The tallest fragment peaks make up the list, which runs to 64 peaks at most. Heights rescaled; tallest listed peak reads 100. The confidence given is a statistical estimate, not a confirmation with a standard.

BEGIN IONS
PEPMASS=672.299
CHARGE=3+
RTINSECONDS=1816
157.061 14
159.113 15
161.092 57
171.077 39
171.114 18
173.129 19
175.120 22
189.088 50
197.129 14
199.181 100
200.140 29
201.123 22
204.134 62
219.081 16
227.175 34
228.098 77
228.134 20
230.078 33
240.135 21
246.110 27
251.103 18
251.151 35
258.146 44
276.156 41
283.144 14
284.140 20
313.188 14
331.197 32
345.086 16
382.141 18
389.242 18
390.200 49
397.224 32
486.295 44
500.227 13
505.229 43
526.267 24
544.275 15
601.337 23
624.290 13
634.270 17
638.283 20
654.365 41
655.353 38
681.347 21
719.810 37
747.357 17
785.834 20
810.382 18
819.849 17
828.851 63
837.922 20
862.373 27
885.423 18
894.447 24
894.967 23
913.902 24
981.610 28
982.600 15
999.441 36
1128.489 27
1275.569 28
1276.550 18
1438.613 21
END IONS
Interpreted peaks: a2 = 161.092 | b2-H2O = 171.077 | internal GI = 171.114 | internal IS-CO = 173.129 | b2 = 189.088 | internal IS = 201.123 | y2 = 204.134 | internal SM = 219.081 | b3-H2O = 228.098 | internal GIS-H2O = 240.135 | b3 = 246.110 | internal GIS = 258.146 | y4 = 390.200 | y9²⁺ = 500.227 | y5 = 505.229 | y6 = 634.270 | y11²⁺ = 638.283 | y12²⁺ = 719.810 | y7 = 747.357 | y14-H2O²⁺ = 819.849 | y14²⁺ = 828.851 | y8 = 862.373 | y16²⁺ = 913.902 | y9 = 999.441 | y10 = 1128.489 | y11 = 1275.569 | y12 = 1438.613
Possible peptides:
1. STGISMYFEHDLEDGEGK (confident, 99%)
Modified residues: none | Chemical formula: C86H127N21O33S | Calculated mass: 2013.8626 Da | Matched intensity: 49% | Cleavages seen: 13 of 17 | Measured neutral mass: 2013.875 Da

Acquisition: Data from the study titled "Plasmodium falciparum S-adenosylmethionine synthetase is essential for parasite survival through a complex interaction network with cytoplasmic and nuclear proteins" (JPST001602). Recorded for this sample: organism: Plasmodium falciparum; strain: NF54; extract: streptavidin pull-down of biotinylated proteins; method: nanoLC-MS/MS Orbitrap Exploris 480 DDA positive mode. The peptides result from digestion with trypsin. Fragmentation was done with HCD.